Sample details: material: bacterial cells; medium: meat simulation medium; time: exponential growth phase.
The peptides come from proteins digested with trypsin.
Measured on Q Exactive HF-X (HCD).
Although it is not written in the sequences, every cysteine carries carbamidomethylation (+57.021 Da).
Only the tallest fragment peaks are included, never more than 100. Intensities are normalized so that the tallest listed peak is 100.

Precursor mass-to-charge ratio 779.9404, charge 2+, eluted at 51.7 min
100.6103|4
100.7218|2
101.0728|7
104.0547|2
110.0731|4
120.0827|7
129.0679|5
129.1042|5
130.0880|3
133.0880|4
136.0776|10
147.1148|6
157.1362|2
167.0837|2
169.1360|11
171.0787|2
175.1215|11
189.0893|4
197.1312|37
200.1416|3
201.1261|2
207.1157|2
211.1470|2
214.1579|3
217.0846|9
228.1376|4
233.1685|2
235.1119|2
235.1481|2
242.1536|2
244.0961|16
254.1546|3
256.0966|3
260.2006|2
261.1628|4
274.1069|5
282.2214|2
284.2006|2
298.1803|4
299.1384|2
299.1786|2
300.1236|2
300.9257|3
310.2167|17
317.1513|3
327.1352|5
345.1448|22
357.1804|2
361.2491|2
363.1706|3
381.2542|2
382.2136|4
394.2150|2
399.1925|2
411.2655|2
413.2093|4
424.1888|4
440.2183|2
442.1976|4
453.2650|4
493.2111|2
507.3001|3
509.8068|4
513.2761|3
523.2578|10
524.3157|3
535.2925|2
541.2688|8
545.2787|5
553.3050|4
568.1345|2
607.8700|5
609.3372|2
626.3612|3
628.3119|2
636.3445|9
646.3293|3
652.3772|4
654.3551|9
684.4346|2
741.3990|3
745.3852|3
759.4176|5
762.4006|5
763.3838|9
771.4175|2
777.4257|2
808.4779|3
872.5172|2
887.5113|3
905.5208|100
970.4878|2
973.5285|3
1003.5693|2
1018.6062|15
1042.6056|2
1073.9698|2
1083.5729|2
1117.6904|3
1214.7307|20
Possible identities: {"AGDTPVIPGVQYTLK": "very high"}
Elemental formula: C71H115N17O22
Calculated mass: 1557.8403 Da
Precursor error: +16.7 ppm
Explained intensity: 73%
Cleavages seen: 11 of 14
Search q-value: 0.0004
Species: Carnobacterium divergens
Measured neutral mass: 1557.866 Da
Stretches of unproven order: A1-G2, P8-V10
Fragment matches:
- a2, 101.0728
- b2, 129.0679
- y1-18, 129.1042
- y1-17, 130.0880
- Y immonium, 136.0776
- y1, 147.1148
- internal PV-28, 169.1360
- internal DT-28, 189.0893
- internal PV, 197.1312
- internal VQ-28, 200.1416
- internal IP, 211.1470
- internal DT, 217.0846
- internal VQ, 228.1376
- b3, 244.0961
- internal PGV, 254.1546
- internal GDT-18, 256.0966
- y2, 260.2006
- internal GDT, 274.1069
- internal TPV, 298.1803
- internal PVI, 310.2167
- a4, 317.1513
- b4-18, 327.1352
- b4, 345.1448
- y3, 361.2491
- internal PGVQ, 382.2136
- internal TPVI, 411.2655
- internal DTPV, 413.2093
- b5-18, 424.1888
- b5, 442.1976
- y8^2+, 453.2650
- y9^2+, 509.8068
- a6, 513.2761
- b6-18, 523.2578
- y4, 524.3157
- b6, 541.2688
- internal PGVQY, 545.2787
- y11^2+, 607.8700
- a7, 626.3612
- b7-18, 636.3445
- internal PGVQYT, 646.3293
- y5, 652.3772
- b7, 654.3551
- precursor-17^2+, 771.4175
- y8-18, 887.5113
- y8, 905.5208
- y9, 1018.6062
- y11, 1214.7307